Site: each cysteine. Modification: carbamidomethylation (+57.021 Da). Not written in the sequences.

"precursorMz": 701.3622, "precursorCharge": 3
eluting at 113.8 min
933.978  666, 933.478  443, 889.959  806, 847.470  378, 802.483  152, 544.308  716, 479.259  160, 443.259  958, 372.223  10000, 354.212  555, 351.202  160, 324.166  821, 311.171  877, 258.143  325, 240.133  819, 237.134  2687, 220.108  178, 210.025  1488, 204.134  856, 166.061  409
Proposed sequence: VHSPSAEVQGHGNPILQFGK
Confidence: 0.90
Mods: none
Calculated monoisotopic mass: 2101.0705 Da
Mass error: -2.7 ppm
Share of listed intensity explained: 32%
Bond coverage: 6 of 19
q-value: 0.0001
Protein: Gamma-butyrobetaine hydroxylase-like N-terminal domain-containing protein (PP_5002, Q88D26)
Protein's organism: Pseudomonas putida
Labelled peaks:
| m/z | ion |
|---|---|
| 204.134 | y2 |
| 351.202 | y3 |
| 479.259 | y4 |
| 240.133 | y4^2 |
| 802.483 | y7 |
| 889.959 | y17^2 |
| 933.478 | y18^2 |
| 237.134 | b2 |
| 324.166 | b3 |
| 933.978 | y18^2 13C |

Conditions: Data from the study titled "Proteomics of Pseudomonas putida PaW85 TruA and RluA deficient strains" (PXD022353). This one is from Pseudomonas putida KT2440. Conditions of this sample: strain: PaW85 (KT2440 isogenic); material: whole cells; genotype: wild type; medium: M9 glucose + casamino acids; time: mid-log phase. Protease used: trypsin. MS/MS acquired on LTQ Orbitrap XL.